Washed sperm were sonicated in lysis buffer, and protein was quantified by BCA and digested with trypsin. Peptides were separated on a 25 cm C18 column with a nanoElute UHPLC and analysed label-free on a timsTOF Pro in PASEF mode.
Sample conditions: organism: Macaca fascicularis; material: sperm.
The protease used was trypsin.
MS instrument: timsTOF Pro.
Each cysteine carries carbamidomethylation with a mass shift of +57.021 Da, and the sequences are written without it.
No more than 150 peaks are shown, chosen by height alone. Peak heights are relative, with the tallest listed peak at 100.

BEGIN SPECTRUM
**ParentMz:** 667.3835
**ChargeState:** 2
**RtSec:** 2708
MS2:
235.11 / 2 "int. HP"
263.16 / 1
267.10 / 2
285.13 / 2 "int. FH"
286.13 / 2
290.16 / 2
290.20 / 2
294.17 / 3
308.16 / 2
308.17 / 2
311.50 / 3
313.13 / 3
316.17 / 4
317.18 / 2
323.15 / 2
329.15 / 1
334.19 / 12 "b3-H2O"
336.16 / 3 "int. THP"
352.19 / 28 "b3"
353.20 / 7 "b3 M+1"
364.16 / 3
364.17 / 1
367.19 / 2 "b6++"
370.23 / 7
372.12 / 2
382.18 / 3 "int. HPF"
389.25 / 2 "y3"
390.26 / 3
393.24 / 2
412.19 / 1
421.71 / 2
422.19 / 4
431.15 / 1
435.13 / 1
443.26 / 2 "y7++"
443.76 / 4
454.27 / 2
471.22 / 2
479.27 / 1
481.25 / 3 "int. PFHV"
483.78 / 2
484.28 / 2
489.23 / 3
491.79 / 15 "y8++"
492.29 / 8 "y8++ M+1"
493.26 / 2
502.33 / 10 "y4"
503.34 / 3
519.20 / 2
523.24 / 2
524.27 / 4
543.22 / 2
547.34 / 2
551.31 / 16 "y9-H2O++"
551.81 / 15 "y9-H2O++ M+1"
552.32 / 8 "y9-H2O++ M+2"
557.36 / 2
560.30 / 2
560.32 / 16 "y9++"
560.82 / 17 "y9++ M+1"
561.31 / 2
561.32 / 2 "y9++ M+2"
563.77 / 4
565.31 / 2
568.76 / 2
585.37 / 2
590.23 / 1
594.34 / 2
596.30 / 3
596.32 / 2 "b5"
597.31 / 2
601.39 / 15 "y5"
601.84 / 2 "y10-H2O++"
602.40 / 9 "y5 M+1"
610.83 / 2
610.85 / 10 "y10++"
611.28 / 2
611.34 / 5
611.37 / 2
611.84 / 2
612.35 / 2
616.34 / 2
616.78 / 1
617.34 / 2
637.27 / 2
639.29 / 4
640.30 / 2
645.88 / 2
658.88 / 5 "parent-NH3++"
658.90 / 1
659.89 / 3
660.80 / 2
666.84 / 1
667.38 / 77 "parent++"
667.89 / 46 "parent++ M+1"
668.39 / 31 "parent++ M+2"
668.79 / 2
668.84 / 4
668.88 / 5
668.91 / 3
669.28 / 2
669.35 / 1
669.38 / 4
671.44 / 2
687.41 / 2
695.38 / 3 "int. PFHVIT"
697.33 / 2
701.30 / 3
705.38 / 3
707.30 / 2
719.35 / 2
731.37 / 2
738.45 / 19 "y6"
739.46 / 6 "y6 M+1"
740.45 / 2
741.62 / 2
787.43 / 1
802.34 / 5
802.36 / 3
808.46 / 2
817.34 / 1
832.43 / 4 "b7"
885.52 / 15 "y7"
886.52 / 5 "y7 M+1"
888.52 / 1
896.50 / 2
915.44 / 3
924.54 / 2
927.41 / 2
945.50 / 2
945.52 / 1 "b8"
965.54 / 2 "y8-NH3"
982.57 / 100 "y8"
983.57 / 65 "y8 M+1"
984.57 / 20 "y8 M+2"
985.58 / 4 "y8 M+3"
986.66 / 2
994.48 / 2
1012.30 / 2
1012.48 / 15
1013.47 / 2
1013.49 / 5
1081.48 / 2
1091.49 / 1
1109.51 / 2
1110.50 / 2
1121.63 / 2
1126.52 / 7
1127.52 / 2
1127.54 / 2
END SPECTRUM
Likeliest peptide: ITHPFHVITLR
Est. probability: 99%
Alternatives: none found
Mods: none
Molecular formula: C63H100N18O14
Precursor mass error: -10.6 ppm
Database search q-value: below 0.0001
Observed mass: 1332.752 Da
Cleavage: one end was not made by the enzyme
Order taken from the database: T9-R11